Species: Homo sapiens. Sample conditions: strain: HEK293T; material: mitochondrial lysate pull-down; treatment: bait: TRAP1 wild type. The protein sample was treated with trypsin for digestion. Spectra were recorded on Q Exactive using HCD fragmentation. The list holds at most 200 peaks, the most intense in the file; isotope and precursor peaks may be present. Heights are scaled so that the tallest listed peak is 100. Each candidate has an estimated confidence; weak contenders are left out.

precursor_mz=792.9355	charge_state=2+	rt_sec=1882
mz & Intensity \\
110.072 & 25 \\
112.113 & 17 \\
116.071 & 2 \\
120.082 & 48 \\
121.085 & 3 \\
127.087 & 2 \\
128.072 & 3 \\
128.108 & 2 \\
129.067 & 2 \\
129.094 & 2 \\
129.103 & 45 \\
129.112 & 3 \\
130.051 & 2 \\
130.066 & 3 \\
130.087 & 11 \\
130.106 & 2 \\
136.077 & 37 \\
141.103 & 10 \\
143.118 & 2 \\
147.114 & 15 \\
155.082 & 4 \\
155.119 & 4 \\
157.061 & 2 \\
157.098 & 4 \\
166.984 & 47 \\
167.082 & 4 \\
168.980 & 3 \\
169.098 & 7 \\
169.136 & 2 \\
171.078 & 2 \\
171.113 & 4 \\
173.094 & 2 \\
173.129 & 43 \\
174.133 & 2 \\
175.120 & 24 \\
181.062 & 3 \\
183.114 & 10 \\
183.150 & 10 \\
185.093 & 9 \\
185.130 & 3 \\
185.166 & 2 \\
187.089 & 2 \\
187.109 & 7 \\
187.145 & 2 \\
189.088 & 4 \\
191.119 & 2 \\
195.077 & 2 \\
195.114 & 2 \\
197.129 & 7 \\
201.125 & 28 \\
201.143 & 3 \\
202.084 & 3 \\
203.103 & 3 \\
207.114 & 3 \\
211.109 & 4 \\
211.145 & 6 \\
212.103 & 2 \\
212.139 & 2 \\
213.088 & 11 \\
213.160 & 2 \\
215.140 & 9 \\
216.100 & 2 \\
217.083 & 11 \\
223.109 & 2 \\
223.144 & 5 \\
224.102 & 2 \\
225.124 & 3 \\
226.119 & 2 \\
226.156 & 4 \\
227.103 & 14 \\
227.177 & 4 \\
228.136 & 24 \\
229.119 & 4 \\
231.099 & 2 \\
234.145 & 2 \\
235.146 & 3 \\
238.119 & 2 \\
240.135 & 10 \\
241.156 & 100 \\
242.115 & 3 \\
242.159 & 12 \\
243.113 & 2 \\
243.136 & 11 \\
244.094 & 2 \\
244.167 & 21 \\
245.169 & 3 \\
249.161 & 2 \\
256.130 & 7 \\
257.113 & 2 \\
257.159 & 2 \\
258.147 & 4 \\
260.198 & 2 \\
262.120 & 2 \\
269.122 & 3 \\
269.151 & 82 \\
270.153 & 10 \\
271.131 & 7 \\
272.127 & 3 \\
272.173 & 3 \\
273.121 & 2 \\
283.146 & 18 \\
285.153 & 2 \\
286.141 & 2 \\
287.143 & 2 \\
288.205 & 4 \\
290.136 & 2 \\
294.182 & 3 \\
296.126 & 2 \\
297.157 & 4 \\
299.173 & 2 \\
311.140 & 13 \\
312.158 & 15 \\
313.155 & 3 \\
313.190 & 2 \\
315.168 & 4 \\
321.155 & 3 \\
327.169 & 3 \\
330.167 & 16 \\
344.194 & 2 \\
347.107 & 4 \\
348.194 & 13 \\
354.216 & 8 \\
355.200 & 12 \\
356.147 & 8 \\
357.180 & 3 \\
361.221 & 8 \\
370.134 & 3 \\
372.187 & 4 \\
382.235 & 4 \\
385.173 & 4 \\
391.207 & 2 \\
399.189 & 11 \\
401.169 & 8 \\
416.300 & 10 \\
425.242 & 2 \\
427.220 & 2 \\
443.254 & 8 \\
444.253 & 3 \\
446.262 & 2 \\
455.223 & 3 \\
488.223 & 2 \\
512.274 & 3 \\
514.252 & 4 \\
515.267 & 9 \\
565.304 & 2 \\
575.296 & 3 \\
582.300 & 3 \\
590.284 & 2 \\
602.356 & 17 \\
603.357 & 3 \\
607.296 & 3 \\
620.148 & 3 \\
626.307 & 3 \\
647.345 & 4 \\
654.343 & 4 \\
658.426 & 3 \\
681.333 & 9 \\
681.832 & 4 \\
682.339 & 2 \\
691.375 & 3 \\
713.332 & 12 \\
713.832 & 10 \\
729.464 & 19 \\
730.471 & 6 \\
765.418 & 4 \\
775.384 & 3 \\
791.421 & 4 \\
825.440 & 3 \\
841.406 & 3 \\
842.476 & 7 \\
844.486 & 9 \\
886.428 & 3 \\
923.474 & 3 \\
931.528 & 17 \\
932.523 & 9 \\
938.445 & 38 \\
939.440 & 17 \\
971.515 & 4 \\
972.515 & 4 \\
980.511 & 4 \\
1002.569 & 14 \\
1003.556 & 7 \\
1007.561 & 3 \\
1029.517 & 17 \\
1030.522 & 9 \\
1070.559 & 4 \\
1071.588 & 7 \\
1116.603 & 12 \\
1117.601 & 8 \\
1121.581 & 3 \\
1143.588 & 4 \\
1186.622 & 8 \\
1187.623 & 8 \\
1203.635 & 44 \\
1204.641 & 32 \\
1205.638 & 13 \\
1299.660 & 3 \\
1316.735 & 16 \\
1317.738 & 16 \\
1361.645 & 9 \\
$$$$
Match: (+26.02)-ELISNASDALEKLR [moderate, 70%]
What each peak is:
- 175.120: y1
- 288.205: y2
- 416.300: y3
- 658.426: y5
- 729.464: y6
- 844.486: y7
- 931.528: y8
- 1002.569: y9
- 1116.603: y10
- 1203.635: y11
- 1316.735: y12
- 269.151: b2
- 382.235: b3
- 654.343: b6
- 1186.622: y11-NH3
- 565.304: b5-H2O
- 128.072: a1
- 241.156: a2
- 273.121: SNA internal
- 297.157: ISN-H2O internal
- 315.168: ISN internal
- 242.159: a2 isotope
- 270.153: b2 isotope
- 730.471: y6 isotope
- 1117.601: y10 isotope
- 1187.623: y11-NH3 isotope
- 1204.641: y11 isotope
- 1205.638: y11 2nd isotope
- 1317.738: y12 isotope